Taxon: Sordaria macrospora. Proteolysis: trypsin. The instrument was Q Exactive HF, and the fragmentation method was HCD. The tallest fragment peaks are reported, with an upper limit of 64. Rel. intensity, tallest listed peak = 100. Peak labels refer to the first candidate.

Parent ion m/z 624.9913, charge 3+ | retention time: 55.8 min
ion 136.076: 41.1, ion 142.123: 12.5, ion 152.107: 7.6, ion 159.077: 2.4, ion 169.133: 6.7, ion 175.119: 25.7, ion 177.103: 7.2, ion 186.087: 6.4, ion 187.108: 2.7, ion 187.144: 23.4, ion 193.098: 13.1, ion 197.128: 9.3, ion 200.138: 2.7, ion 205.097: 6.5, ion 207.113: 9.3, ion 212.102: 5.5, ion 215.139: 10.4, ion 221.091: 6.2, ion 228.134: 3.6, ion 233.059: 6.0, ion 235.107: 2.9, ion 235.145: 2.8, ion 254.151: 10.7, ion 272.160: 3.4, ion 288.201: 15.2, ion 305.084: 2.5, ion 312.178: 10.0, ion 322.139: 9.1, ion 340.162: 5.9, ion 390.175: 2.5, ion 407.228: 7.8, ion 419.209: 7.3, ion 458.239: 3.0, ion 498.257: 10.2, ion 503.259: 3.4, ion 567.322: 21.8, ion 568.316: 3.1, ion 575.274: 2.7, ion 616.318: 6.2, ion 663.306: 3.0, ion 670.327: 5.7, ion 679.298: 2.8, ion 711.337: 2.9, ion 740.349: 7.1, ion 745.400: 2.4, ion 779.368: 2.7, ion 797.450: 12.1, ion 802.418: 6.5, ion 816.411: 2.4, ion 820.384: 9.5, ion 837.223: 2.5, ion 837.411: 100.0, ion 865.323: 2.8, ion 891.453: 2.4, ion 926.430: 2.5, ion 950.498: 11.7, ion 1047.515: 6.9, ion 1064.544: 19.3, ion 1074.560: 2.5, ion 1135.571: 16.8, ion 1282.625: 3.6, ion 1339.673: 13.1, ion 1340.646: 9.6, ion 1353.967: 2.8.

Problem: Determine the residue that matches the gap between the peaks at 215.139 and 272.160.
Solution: It works out to 57.021, which fits glycine (G) (residue mass 57.021).

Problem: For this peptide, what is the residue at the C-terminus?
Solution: R (arginine).

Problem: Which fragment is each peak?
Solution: y1 +R = 175.119, y2 +H = 312.178, y3 +W = 498.257, y5 +NQ = 740.349, y6 +P = 837.411, y6²⁺ = 419.209, y7 +L = 950.498, y8 +N = 1064.544, y9 +A = 1135.571, y11 +GF = 1339.673, y11²⁺ = 670.327, b2 +LT = 215.139, b3 +G = 272.160, y6-NH3 = 820.384, y8-NH3 = 1047.515, b2-H2O = 197.128, b3-H2O = 254.151, a2 = 187.144, internal-TG = 159.077, internal-GF-CO = 177.103, internal-AN = 186.087, internal-GY-CO = 193.098, internal-NL-CO = 200.138, internal-GF = 205.097, internal-PN = 212.102, internal-GY = 221.091, internal-NL = 228.134, internal-TGY = 322.139, internal-PNQ = 340.162, internal-GFAN = 390.175, imm. Y = 136.076

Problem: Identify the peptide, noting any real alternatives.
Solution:
1. LTGYVGFANLPNQWHR: 0.99

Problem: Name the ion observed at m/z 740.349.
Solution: The ion observed at m/z 740.349 is y5. It represents the last 5 residues (NQWHR), charge 1+.

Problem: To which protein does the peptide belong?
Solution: Septin-type G domain-containing protein (SMACR_00919, A0A8S8ZRU6), residues 60 to 75.

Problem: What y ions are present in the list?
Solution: y1, y2, y3, y5, y6, y7, y8, y9 and y11.

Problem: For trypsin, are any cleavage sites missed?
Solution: None.